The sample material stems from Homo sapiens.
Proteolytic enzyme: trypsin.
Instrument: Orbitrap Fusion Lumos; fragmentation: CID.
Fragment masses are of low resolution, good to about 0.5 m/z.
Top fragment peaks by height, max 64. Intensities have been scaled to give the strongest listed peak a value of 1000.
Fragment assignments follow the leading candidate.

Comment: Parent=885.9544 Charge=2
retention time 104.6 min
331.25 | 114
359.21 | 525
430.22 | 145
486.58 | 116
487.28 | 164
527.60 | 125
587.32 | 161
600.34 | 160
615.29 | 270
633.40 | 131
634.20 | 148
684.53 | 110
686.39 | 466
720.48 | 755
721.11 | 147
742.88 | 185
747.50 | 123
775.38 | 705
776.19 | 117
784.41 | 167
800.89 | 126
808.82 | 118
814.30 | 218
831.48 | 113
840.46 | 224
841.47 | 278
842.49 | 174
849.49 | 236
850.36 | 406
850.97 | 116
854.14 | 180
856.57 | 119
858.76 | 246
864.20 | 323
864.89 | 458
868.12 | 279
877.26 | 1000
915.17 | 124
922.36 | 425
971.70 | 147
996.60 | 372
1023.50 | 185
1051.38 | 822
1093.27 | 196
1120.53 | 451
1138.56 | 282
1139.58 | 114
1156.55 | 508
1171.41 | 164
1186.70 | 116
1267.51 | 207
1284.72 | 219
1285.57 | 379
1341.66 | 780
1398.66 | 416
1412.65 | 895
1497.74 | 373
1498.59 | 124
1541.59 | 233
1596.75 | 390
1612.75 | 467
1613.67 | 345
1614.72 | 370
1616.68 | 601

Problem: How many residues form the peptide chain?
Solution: 13 residues long.

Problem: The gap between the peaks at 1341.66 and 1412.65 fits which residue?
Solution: A gap of 70.99 fits alanine (A), residue mass 71.04.

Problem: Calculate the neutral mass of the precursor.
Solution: With 1.00728 as the proton mass, (m/z − 1.00728) × 2 = 1769.894 Da.

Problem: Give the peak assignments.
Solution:
633.40  y5
720.48  y6
849.49  y7
996.60  y8
1156.55  y9
1284.72  y10
1341.66  y11
1412.65  y12
359.21  b1
430.22  b2
487.28  b3
615.29  b4
775.38  b5
922.36  b6
1051.38  b7
1285.57  b9
1398.66  b10
1497.74  b11
1596.75  b12
831.48  y7-H2O
1120.53  b8-H2O
1267.51  b9-H2O
331.25  a1
587.32  a4
1023.50  a7
1138.56  b8 or y9-H2O
877.26  parent-H2O^2
776.19  b5 M+1
1498.59  b11 M+1

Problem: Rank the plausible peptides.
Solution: (tmt)-EAGQC(cam)FESFLVVR (prob. 0.99)

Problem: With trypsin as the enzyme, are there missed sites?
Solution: It has none.

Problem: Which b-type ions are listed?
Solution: b1, b2, b3, b4, b5, b6, b7, b9, b10, b11 and b12.

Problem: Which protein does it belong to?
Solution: Helicase MOV-10 (MOV10, Q9HCE1), residues 12 to 24.